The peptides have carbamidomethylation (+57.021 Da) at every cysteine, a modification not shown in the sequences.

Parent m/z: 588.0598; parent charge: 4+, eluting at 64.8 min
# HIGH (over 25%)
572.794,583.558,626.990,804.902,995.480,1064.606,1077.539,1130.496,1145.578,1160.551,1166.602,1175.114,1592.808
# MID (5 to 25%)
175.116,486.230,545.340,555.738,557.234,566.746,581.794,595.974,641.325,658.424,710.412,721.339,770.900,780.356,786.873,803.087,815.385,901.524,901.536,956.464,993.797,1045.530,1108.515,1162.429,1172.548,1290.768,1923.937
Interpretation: KQGGDIDDTELIYGIIVDKEK [90%]
Formula: C103H169N25O37
Precursor error: -0.4 ppm
Share of listed intensity explained: 17%
Bond coverage: 6 of 20
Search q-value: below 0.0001
Ions assigned:
ion	m/z
y8	901.54
y9	1064.61
y11	1290.77
y12^2	710.41
b5	486.23
b11	1172.55
p-H2O^4	583.56
p^2	1175.11

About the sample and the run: The sample derives from Cuniculiplasma divulgatum. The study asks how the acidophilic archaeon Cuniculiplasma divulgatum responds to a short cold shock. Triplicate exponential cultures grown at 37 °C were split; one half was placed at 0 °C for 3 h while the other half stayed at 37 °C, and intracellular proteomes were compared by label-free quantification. For digestion, trypsin was used.